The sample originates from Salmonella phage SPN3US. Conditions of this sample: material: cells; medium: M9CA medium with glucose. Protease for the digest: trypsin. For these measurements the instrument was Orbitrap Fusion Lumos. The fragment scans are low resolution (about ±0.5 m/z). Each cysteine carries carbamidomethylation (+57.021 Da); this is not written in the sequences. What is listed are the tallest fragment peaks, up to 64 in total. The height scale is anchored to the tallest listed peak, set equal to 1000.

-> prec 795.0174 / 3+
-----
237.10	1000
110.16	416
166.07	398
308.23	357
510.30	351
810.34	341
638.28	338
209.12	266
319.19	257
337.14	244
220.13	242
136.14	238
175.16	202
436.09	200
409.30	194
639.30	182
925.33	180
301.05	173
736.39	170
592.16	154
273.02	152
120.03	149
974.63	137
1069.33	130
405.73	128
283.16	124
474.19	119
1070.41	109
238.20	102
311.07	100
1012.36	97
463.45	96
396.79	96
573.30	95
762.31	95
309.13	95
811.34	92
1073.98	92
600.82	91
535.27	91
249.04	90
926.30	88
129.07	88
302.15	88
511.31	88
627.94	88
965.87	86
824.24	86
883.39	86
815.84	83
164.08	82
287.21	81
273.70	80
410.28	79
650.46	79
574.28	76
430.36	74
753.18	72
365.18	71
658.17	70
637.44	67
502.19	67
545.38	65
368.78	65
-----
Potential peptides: {"VHAQHYFSDDNGSDGDKTYAR": "very strong"}
Modifications: none
Chemical formula: C101H143N31O37
Cleavages seen: 16 of 20
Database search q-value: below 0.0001
Neutral mass: 2382.030 Da
Residues whose order the peaks leave open: V1-H2, S8-D10, Y19-A20
Identified fragments:
-----
237.10	1000 (b2+)
110.16	416 (Imm-H)
166.07	398 (n/a)
308.23	357 (b3+)
510.30	351 (y4+)
810.34	341 (y7+)
638.28	338 (y5+)
209.12	266 (a2+)
319.19	257 (n/a)
337.14	244 (n/a)
220.13	242 (n/a)
136.14	238 (Imm-Y)
175.16	202 (y1+)
436.09	200 (b4+)
409.30	194 (y3+)
639.30	182 (y5+ isotope)
925.33	180 (y8+)
301.05	173 (n/a)
736.39	170 (b6+)
592.16	154 (n/a)
273.02	152 (n/a)
120.03	149 (Imm-F)
974.63	137 (y17++)
1069.33	130 (y10+ or b19++)
405.73	128 (y7++)
283.16	124 (n/a)
474.19	119 (n/a)
1070.41	109 (n/a)
238.20	102 (n/a)
311.07	100 (n/a)
1012.36	97 (y9+)
463.45	96 (y8++)
396.79	96 (n/a)
573.30	95 (b5+)
762.31	95 (n/a)
309.13	95 (n/a)
811.34	92 (y7+ isotope)
1073.98	92 (y19++)
600.82	91 (b10++)
535.27	91 (y10++)
249.04	90 (n/a)
926.30	88 (y8+ isotope)
129.07	88 (n/a)
302.15	88 (n/a)
511.31	88 (y4+ isotope)
627.94	88 (n/a)
965.87	86 (n/a)
824.24	86 (y15++)
883.39	86 (b7+)
815.84	83 (n/a)
164.08	82 (n/a)
287.21	81 (b5++)
273.70	80 (n/a)
410.28	79 (n/a)
650.46	79 (n/a)
574.28	76 (n/a)
430.36	74 (n/a)
753.18	72 (y6+)
365.18	71 (n/a)
658.17	70 (b11++)
637.44	67 (n/a)
502.19	67 (n/a)
545.38	65 (a5+)
368.78	65 (b6++)
-----